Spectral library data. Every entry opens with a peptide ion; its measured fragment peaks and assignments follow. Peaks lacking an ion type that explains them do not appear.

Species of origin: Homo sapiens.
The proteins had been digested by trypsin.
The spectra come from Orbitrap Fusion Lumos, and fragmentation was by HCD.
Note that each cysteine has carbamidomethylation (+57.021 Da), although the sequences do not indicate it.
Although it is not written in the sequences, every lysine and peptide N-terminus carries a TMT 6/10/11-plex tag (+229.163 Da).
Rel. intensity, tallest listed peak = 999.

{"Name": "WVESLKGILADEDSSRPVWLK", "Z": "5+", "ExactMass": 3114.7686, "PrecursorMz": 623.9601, "peak_list": {"873.479": [272, "y13^2+ isotope"], "872.976": [166, "y13^2+"], "871.559": [98, "y5"], "835.999": [103, "b11^2+"], "816.935": [478, "y12^2+ isotope"], "816.435": [377, "y12^2+"], "781.417": [531, "y11^2+ isotope"], "780.916": [460, "y11^2+"], "778.482": [86, "b10^2+"], "743.468": [244, "b9^2+ isotope"], "742.967": [234, "b9^2+"], "731.393": [132, "b4"], "723.402": [301, "y10^2+"], "714.397": [120, "y10-H2O^2+"], "713.385": [84, "b4-H2O"], "686.425": [549, "b8^2+"], "675.437": [71, "y3"], "658.882": [384, "y9^2+"], "644.362": [96, "b3"], "629.883": [999, "b7^2+"], "601.369": [573, "b6^2+"], "557.851": [75, "y7^2+"], "515.319": [139, "b2"], "489.361": [153, "y2"], "376.276": [493, "y1"], "230.170": [384, "tag ion"], "159.092": [119, "immonium W"]}}
Reliability: 0.95

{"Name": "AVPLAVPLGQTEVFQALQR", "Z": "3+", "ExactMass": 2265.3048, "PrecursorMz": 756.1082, "peak_list": {"1486.798": [206, "y13"], "1389.748": [94, "y12"], "1276.662": [311, "y11"], "1259.643": [62, "y11-NH3"], "1219.634": [82, "y10"], "1091.581": [284, "y9"], "990.538": [222, "y8"], "861.494": [243, "y7"], "780.519": [820, "b6"], "762.425": [296, "y6"], "752.522": [81, "a6"], "743.904": [65, "y13^2+"], "681.450": [999, "b5"], "653.455": [101, "a5"], "615.358": [101, "y5"], "610.413": [303, "b4"], "487.299": [115, "y4"], "416.262": [62, "y3"], "400.276": [575, "b2"], "396.224": [128, "int. PLGQ"], "372.282": [67, "a2"], "303.178": [61, "y2"], "301.207": [148, "b1"], "268.166": [111, "int. AVP"], "230.170": [77, "tag ion"], "211.144": [115, "int. PL"], "183.149": [260, "int. PL-CO"], "175.119": [99, "y1"], "120.080": [61, "immonium F"]}}
Reliability: 0.99

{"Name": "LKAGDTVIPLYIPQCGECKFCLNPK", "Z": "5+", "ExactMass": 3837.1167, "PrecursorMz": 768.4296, "peak_list": {"1256.793": [131, "b8"], "1143.711": [86, "b7"], "1048.526": [535, "y13^2+"], "935.971": [177, "y11^2+"], "855.954": [107, "y10^2+"], "815.500": [103, "b11^2+"], "762.918": [77, "y8^2+"], "733.972": [468, "b10^2+"], "699.356": [151, "y13^3+"], "677.430": [145, "b9^2+"], "628.903": [999, "b8^2+"], "572.362": [424, "b7^2+"], "522.827": [126, "b6^2+"], "473.329": [288, "y2"], "472.306": [121, "b5^2+"], "376.276": [145, "y1"], "374.209": [90, "int. PLY"], "230.170": [144, "tag ion"], "226.119": [86, "int. PQ"], "211.144": [111, "int. IP"], "183.149": [91, "int. IP-CO"], "136.075": [218, "immonium Y"], "120.080": [116, "immonium F"]}}
Reliability: 0.99

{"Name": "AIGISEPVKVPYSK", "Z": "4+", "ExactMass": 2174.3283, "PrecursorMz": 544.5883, "peak_list": {"800.468": [307, "b6"], "782.458": [95, "b6-H2O"], "723.422": [999, "y4"], "688.438": [763, "y8^2+"], "677.426": [237, "b9^2+"], "671.428": [313, "b5"], "626.369": [234, "y3"], "590.379": [172, "y6^2+"], "584.396": [465, "b4"], "556.401": [125, "a4"], "554.387": [270, "int. PVK"], "471.313": [713, "b3"], "463.307": [406, "y2"], "457.333": [99, "int. VK"], "414.291": [199, "b2"], "376.276": [319, "y1"], "362.215": [139, "y4^2+"], "301.207": [131, "b1"], "230.170": [780, "tag ion"], "136.076": [134, "immonium Y"]}}
Reliability: 0.99

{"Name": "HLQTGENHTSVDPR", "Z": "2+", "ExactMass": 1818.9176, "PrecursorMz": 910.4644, "peak_list": {"1548.762": [215, "b12"], "1530.754": [33, "b12-H2O"], "1212.554": [19, "y11"], "1009.526": [38, "b7"], "901.961": [27, "parent-NH3^2+"], "901.468": [19, "parent-H2O^2+"], "895.485": [38, "b6"], "709.419": [24, "b4"], "608.370": [37, "b3"], "480.312": [45, "b2"], "367.230": [81, "b1"], "339.233": [26, "a1"], "272.172": [999, "y2"], "255.145": [41, "y2-NH3"], "254.162": [20, "y2-H2O"], "230.170": [49, "tag ion"], "175.119": [93, "y1"]}}
Reliability: 0.99